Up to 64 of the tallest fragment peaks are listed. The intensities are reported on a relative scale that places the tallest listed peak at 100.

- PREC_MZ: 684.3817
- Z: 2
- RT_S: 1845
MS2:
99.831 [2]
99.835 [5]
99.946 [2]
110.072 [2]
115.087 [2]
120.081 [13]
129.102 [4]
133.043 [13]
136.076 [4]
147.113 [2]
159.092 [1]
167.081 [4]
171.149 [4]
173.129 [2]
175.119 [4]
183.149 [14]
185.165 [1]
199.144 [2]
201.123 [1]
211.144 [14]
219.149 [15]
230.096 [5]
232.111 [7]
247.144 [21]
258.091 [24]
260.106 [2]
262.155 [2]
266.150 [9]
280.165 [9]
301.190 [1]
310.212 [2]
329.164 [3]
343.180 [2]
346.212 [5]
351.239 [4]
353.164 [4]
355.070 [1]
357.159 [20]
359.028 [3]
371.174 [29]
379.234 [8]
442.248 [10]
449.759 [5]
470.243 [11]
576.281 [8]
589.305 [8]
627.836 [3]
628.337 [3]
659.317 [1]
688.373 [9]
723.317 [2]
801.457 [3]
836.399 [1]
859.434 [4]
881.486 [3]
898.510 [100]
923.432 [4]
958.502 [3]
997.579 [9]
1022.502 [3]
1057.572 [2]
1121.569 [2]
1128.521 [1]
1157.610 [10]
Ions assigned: 133.04: C(cam) immonium, 175.12: y1, 183.15: a2, 211.14: b2, 230.10: int. PC[Carbamidomethyl]-CO, 232.11: int. C[Carbamidomethyl]V-CO, 258.09: int. PC[Carbamidomethyl], 260.11: int. C[Carbamidomethyl]V, 310.21: int. VPI, 343.18: a3, 353.16: b3-H2O, 357.16: int. PC[Carbamidomethyl]V, 371.17: b3, 442.25: a4, 449.76: y9 2+, 470.24: b4, 589.31: y6, 627.84: y12 2+, 628.34: y12 2+ isotope, 688.37: y7, 801.46: y8, 881.49: y9-NH3, 898.51: y9, 997.58: y10, 1157.61: y11
Possible sequences:
* LPC[Carbamidomethyl]VPIVGNTAAR	0.99
Mods: carbamidomethylation on C3 | Formula: C59H102N18O17S | Monoisotopic mass: 1366.7391 Da | Cleavages seen: 8 of 12 | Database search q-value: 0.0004 | From protein: Methyltransferase MtaA/CmuA family (Cthe_2785, A3DJ55) | Organism: Acetivibrio thermocellus | Observed mass: 1366.749 Da | Order not fixed by the main ion series: G8-A12

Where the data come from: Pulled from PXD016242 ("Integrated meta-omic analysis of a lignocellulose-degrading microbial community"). Conditions of this sample: organism: SEM1b microbial consortium (Ruminiclostridium thermocellum, Coprothermobacter proteolyticus, Methanothermobacter thermautotrophicus and others); material: cells from culture; medium: spruce cellulose medium; time: 38 h. Proteins were digested with trypsin. Mass spectrometer: Q Exactive. Fragmentation method: HCD.